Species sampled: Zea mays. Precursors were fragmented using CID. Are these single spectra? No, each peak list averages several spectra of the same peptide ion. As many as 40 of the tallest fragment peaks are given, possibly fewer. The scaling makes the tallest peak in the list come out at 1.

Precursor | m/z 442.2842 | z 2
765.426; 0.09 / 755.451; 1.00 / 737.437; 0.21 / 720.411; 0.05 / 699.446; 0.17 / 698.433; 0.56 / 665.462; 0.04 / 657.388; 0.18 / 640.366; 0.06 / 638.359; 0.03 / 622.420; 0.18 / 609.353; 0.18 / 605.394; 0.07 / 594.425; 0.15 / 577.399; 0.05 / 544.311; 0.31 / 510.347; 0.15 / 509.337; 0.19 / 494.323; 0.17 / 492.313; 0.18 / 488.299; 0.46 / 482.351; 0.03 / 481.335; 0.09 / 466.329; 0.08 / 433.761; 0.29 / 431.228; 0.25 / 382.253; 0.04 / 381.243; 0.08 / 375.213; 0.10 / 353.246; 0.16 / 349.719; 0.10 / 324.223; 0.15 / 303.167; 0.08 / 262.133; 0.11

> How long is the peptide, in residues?
The peptide is 8 residues long.

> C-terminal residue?
Lysine [K].

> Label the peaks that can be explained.
m/z 262.133: y2 +DK
m/z 375.213: y3 +I
m/z 488.299: y4 +L
m/z 698.433: y6 +PI
m/z 349.719: y6(2+)
m/z 755.451: y7 +G
m/z 509.337: b5
m/z 622.420: b6 +I
m/z 737.437: b7 +D
m/z 492.313: b5-NH3
m/z 605.394: b6-NH3
m/z 720.411: b7-NH3
m/z 481.335: a5
m/z 594.425: a6
m/z 433.761: precursor-NH3(2+)
m/z 324.223: int. PIL
m/z 381.243: int. GPIL
m/z 382.253: int. GPIL+i
m/z 699.446: y6+i

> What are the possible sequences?
KGPILIDK, 0.99

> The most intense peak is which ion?
Ion y7 is the peak at m/z 755.451: the last 7 residues (GPILIDK), charge 1+.

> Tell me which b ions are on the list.
b5, b6 and b7.

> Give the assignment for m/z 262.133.
Peak at m/z 262.133, assigned y2: the last 2 residues (DK), charge 1+.